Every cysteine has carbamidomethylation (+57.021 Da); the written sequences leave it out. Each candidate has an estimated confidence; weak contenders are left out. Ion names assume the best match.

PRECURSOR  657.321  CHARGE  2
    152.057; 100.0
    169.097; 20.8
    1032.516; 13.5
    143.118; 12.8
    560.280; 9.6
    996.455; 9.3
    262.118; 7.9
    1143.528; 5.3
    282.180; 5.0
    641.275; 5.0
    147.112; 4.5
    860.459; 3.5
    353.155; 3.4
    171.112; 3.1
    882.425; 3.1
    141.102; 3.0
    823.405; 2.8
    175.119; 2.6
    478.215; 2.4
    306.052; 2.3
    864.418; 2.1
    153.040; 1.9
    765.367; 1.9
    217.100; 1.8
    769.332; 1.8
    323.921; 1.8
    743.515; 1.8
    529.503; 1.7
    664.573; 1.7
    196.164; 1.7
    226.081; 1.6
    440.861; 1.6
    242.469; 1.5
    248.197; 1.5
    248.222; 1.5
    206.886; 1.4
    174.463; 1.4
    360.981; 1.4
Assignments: y1 (147.112), y4 (478.215), y5 (641.275), y6 (769.332), y7 (882.425), y8 (996.455), y9 (1143.528), b2 (171.112), y7-18 (864.418), a2 (143.118)
Proposed sequence: AVFNIQYSDEK
Certainty: 99%
Elemental formula: C59H88N14O20; Theoretical neutral mass: 1312.6299 Da; Matched intensity: 20%; Protein: SERPIN domain-containing protein (CELE_F44G3.7, O45520); Location: 529-539; Taxon: Caenorhabditis elegans; Observed mass: 1312.627 Da; Stretches of unproven order: A1-V2, S8-E10

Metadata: Derived from Caenorhabditis elegans. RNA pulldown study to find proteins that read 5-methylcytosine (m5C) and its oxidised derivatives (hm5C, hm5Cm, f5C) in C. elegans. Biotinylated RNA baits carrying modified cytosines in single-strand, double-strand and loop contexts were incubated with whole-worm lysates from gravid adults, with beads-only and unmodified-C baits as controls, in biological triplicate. Sample details: material: whole worm lysate, RNA bait pulldown; time: gravid adult; medium: NGM plates with E. coli HB101. The digest was prepared with trypsin. Run on Q Exactive. Charge deconvolution was applied to those fragments whose charge was readable.